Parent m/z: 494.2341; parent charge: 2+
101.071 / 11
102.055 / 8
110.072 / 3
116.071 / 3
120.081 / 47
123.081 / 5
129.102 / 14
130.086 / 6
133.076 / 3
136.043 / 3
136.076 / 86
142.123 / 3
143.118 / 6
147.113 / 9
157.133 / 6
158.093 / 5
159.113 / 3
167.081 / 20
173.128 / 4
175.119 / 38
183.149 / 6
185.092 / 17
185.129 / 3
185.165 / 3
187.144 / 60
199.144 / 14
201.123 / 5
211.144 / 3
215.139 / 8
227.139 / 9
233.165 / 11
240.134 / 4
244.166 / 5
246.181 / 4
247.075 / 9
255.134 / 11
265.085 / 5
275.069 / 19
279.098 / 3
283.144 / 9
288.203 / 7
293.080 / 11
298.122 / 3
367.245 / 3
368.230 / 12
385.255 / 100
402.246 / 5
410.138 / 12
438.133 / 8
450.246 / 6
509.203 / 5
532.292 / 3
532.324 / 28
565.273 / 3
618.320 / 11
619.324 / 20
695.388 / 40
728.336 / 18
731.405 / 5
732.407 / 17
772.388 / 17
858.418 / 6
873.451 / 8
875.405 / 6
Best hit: EM[Dioxidation]YFPIR (45%); EM[Dioxidation]YFPLR (45%)
I/L variants: identical fragment masses.
Peak annotations (top candidate): 385.26 [y3] | 136.08 [imm(Y)] | 120.08 [imm(F)] | 695.39 [y5] | 175.12 [y1] | 532.32 [y4] | 275.07 [b2-H2O] | 368.23 [y3-NH3] | 293.08 [b2] | 102.06 [a1] | 438.13 [b3-H2O] | 288.20 [y2] | 858.42 [y6] | 183.15 [internal-PI-CO] | 265.09 [a2] | 158.09 [y1-NH3] | 367.25 [y3-H2O] | 211.14 [internal-PI]

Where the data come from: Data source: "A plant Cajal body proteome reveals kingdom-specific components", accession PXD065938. The biological source of the sample is Nicotiana benthamiana. Formaldehyde-fixed leaves; FANS then FAPS of CoilinA-GFP particles, ultracentrifugation; or TurboID biotin labelling with streptavidin enrichment. SDS-PAGE in-gel digestion, C18 StageTips; nanoLC-MS/MS on Exploris 480 (top20 HCD) or Q Exactive HF (top7). Sample conditions: material: leaf; extract: streptavidin-enriched biotinylated proteins; treatment: biotin labelling; method: Q Exactive HF, top7; pooled peak list. Digestion of the proteins employed trypsin. Charge deconvolution was applied to those fragments whose charge was readable.